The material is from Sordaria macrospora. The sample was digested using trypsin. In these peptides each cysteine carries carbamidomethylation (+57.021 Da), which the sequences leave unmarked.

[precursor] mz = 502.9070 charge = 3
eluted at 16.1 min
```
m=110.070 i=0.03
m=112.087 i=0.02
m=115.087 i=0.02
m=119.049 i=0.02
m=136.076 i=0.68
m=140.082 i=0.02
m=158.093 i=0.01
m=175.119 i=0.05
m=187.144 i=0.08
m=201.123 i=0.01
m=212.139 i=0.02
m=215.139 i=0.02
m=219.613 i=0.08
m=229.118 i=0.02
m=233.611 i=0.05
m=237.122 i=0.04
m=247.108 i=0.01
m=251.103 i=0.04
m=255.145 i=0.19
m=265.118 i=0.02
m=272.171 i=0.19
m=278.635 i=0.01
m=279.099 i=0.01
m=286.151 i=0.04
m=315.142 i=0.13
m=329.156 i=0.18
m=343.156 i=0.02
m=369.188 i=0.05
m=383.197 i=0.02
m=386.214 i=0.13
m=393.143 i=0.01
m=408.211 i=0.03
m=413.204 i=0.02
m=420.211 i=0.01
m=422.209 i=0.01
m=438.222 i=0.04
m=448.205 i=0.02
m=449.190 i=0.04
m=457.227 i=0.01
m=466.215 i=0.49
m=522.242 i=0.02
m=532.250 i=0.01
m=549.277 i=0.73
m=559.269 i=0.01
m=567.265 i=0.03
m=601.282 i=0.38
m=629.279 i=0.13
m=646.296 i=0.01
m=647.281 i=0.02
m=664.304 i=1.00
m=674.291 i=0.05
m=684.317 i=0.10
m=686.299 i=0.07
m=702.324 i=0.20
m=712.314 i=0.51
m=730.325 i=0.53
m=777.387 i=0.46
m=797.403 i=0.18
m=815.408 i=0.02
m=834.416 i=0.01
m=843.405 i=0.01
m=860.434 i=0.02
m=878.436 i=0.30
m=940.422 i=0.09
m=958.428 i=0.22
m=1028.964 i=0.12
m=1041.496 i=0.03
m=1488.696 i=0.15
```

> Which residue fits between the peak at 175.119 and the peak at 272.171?
Delta = 97.052; match: proline (P) (residue mass 97.053).

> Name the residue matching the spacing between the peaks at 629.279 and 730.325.
The gap amounts to 101.046; the matching residue is threonine (T) at residue mass 101.048.

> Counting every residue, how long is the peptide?
Peptide length = 12 residues.

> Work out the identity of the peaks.
175.119 = y1 +R, 272.171 = y2 +P, 386.214 = y3 +N, 549.277 = y4 +Y, 664.304 = y5 +D, 777.387 = y6 +I, 878.436 = y7 +T, 1041.496 = y8 +Y, 329.156 = b3 +GDR, 466.215 = b4 +H, 233.611 = b4++, 629.279 = b5 +Y, 315.142 = b5++, 730.325 = b6 +T, 843.405 = b7 +I, 422.209 = b7++, 958.428 = b8 +D, 158.093 = y1-NH3, 255.145 = y2-NH3, 369.188 = y3-NH3, 532.250 = y4-NH3, 646.296 = y5-H2O, 647.281 = y5-NH3, 448.205 = b4-H2O, 449.190 = b4-NH3, 712.314 = b6-H2O, 413.204 = b7-H2O++, 940.422 = b8-H2O, 438.222 = a4, 601.282 = a5, 187.144 = int(TI-CO), 201.123 = int(ID-CO), 215.139 = int(TI), 229.118 = int(ID), 237.122 = int(YT-CO), 247.108 = int(YT-H2O), 251.103 = int(DY-CO), 265.118 = int(YT), 279.099 = int(DY), 393.143 = int(DYN), 457.227 = int(RHY), 110.070 = imm(H), 112.087 = imm(R-NH3), 136.076 = imm(Y)

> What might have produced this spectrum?
1. GDRHYTIDYNPR, probability 99%